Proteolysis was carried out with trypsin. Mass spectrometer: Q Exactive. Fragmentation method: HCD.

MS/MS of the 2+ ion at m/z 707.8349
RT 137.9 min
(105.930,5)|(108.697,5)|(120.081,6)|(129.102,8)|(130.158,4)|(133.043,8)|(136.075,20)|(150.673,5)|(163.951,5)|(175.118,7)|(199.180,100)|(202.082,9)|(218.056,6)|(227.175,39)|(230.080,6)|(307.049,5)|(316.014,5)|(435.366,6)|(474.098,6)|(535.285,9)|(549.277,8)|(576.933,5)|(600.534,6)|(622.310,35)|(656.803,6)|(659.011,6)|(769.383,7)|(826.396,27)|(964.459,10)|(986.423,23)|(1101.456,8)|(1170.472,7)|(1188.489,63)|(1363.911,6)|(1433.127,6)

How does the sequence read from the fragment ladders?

The precursor is at m/z 707.8349, its charge is 2+, and its neutral mass is 1413.655 Da.

y ions: C-terminus first, starting mass water plus a proton (19.018):
y1 175.118: +156.100 = R
y? 535.285: +360.167 = a gap, left open
y? 622.310: +87.025 = S
y? 769.383: +147.073 = F
y? 826.396: +57.013 = G
y? 986.423: +160.027 = C(+57.02)
y? 1101.456: +115.033 = D
y? 1188.489: +87.033 = S
From the last y ion to the intact peptide (MH+): 226.17 = perhaps L/I + L/I

Result: [226.17]SDC(cam)GFS[360.167]R, incomplete where a mass is shown.

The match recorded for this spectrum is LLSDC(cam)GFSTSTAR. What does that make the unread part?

226.17 = LL (calculated 226.168)
360.167 = TSTA (calculated 360.164)
Total: 1413.656 Da calculated, 1413.655 Da from the precursor.

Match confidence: secure, 99%
Marked peaks: 199.180 -> a2+, 1188.489 -> y11+, 227.175 -> b2+, 622.310 -> y6+, 826.396 -> y8+, 986.423 -> y9+, 535.285 -> y5+, 133.043 -> immonium C(cam), 1101.456 -> y10+, 769.383 -> y7+, 175.118 -> y1+, 1170.472 -> y11-H2O+, 120.081 -> immonium F, 218.056 -> internal-C(cam)G